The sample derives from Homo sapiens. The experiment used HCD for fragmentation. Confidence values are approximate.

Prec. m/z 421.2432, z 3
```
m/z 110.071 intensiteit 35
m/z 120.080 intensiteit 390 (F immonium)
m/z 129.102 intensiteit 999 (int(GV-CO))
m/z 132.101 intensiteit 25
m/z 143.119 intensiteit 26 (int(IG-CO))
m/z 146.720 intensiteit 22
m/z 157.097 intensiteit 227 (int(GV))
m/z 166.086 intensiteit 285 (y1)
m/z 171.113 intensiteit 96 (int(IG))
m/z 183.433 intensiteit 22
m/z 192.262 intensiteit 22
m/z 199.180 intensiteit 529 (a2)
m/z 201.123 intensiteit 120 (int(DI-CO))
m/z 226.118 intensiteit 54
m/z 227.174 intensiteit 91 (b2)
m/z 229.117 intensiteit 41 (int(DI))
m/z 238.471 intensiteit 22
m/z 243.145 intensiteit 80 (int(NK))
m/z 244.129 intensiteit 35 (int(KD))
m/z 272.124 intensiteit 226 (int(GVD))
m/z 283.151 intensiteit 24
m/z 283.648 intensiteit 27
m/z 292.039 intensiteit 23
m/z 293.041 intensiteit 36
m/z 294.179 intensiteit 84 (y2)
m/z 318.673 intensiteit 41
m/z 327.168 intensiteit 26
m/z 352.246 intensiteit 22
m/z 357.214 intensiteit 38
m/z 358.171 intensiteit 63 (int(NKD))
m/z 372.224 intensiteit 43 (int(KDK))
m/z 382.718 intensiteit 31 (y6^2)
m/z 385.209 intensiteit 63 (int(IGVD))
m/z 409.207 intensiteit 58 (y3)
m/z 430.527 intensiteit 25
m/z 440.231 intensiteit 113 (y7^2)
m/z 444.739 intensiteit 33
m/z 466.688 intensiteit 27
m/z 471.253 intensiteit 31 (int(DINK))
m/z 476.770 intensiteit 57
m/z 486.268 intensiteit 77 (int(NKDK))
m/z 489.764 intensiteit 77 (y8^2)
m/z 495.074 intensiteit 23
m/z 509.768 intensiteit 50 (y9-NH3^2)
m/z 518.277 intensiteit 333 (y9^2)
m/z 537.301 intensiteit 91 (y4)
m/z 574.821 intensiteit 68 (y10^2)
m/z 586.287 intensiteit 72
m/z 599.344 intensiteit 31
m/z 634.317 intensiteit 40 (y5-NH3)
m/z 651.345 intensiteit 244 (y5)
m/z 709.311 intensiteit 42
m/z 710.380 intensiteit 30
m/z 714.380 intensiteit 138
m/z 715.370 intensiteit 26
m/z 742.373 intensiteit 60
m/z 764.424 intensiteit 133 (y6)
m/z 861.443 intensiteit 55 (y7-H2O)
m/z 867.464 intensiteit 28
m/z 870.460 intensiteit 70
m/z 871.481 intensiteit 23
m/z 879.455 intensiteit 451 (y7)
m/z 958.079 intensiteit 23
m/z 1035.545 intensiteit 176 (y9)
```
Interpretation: IIGVDINKDKF
Confidence: 99%
PTMs: none; Molecular formula: C58H96N14O17; Calculated monoisotopic mass: 1260.7078 Da; Mass error: -0.0 ppm; Intensity explained: 83%; Protein match: Alcohol dehydrogenase class-3 (ADH5, P11766); Neutral mass: 1260.708 Da